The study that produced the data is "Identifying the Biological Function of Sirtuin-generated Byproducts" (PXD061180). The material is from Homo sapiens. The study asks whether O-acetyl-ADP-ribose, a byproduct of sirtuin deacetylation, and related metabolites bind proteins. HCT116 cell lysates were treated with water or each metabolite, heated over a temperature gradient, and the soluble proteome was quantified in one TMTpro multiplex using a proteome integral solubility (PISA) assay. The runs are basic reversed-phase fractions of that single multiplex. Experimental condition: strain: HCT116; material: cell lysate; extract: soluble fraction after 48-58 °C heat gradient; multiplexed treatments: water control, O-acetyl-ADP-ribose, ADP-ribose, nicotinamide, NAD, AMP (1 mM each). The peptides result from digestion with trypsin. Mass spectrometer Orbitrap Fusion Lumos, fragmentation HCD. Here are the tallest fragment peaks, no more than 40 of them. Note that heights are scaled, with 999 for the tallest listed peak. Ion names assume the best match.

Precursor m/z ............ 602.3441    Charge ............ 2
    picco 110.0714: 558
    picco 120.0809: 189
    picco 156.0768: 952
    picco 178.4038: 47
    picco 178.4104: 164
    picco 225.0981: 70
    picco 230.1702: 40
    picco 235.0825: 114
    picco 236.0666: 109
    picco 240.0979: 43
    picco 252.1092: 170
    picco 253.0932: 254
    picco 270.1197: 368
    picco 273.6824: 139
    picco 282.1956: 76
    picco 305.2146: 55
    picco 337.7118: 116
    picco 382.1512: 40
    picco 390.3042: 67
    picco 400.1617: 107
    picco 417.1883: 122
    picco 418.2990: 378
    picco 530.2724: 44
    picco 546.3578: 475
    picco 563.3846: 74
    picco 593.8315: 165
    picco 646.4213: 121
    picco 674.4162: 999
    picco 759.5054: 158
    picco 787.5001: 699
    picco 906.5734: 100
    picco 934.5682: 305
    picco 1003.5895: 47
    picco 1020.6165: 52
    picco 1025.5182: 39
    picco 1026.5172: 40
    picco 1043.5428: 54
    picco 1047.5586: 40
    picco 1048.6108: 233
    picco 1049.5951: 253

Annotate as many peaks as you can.
| m/z | ion |
|---|---|
| 156.0768 | y1 +H |
| 270.1197 | y2 +N |
| 417.1883 | y3 +F |
| 530.2724 | y4 +L |
| 418.2990 | b1 +(+304.21)-L |
| 546.3578 | b2 +Q |
| 674.4162 | b3 +Q |
| 787.5001 | b4 +L |
| 934.5682 | b5 +F |
| 1048.6108 | b6 +N |
| 252.1092 | y2-H2O |
| 253.0932 | y2-NH3 |
| 400.1617 | y3-NH3 |
| 390.3042 | a1 |
| 646.4213 | a3 |
| 759.5054 | a4 |
| 906.5734 | a5 |
| 1020.6165 | a6 |
| 593.8315 | parent-NH3++ |
| 110.0714 | immonium H |
| 120.0809 | immonium F |
| 305.2146 | cleaved tag |

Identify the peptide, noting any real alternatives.
(+304.21)-LQQLFNH 99%